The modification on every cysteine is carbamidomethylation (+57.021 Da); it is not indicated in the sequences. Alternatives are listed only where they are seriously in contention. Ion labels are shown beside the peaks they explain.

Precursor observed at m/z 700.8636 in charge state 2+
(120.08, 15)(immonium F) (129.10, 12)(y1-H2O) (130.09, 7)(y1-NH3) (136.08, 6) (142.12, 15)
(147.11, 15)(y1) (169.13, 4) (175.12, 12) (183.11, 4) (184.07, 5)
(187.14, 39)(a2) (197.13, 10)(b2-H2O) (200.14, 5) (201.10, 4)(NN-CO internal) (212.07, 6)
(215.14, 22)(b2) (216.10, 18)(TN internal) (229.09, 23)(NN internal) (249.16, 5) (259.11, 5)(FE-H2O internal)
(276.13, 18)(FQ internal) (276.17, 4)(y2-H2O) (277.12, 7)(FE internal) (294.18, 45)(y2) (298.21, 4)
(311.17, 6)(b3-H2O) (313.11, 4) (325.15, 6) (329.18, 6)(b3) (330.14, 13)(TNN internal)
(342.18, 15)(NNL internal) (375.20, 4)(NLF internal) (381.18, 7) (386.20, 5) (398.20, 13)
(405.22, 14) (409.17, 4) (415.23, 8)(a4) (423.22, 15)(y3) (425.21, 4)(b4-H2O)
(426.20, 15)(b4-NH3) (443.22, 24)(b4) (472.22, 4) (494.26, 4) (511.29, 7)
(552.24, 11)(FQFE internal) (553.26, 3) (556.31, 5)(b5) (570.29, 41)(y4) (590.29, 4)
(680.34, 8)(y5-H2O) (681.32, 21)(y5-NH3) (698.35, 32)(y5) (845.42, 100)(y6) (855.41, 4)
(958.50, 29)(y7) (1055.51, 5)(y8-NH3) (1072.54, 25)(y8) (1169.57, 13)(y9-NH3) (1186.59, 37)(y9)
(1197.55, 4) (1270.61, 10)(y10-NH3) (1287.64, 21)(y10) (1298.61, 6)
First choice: ITNNLFQFEFK - 99%
PTMs: none; Precursor mass error: -0.7 ppm; Matched intensity: 82%; Bond coverage: 10 of 10; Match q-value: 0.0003; Observed mass: 1399.713 Da; Order not fixed by the main ion series: none

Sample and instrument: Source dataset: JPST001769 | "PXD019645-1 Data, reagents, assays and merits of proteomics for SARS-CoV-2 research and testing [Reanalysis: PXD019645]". The data also served to build spectral libraries for DIA and PRM assays of SARS-CoV-2 proteins. Proteins were subjected to digestion with trypsin. Acquisition instrument: Orbitrap Fusion Lumos.